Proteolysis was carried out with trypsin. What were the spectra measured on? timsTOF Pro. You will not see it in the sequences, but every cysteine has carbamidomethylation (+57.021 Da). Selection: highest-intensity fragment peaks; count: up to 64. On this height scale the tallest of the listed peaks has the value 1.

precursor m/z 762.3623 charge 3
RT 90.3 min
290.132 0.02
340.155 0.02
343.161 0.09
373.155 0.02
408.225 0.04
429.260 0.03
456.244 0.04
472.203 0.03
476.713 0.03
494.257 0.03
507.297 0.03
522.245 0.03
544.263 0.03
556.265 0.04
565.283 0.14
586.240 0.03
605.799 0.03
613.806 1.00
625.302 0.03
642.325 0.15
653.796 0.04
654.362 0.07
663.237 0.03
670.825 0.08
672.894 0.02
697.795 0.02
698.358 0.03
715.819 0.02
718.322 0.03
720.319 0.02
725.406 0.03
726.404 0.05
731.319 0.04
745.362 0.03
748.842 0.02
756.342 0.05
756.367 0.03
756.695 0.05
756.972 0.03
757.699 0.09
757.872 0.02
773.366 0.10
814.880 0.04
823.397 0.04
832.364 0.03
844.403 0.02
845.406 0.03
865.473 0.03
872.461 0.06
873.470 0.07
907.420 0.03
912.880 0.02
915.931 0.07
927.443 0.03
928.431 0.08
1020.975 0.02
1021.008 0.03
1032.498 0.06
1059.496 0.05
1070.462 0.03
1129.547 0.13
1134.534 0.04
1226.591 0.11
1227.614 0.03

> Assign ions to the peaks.
340.16 (b3-NH3), 343.16 (internal NEV), 408.23 (y3), 456.24 (b4), 507.30 (y4), 565.28 (y9 2+), 613.81 (y10 2+), 625.30 (b5-NH3), 642.33 (b5), 654.36 (y5), 670.83 (y11 2+), 720.32 (internal PPCFAF), 725.41 (y6), 756.34 (b6-NH3), 756.37 (precursor-H2O 3+), 756.70 (precursor-NH3 3+), 773.37 (b6), 844.40 (b7), 872.46 (y7), 873.47 (y7 isotope), 927.44 (b8-H2O), 928.43 (b8-NH3), 1020.98 (y17-NH3 2+), 1032.50 (y8), 1059.50 (b9), 1129.55 (y9), 1226.59 (y10)

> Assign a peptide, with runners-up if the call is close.
INEVWMATNPPCFAFVNFK (90%)

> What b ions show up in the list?
b4, b5, b6, b7 and b9.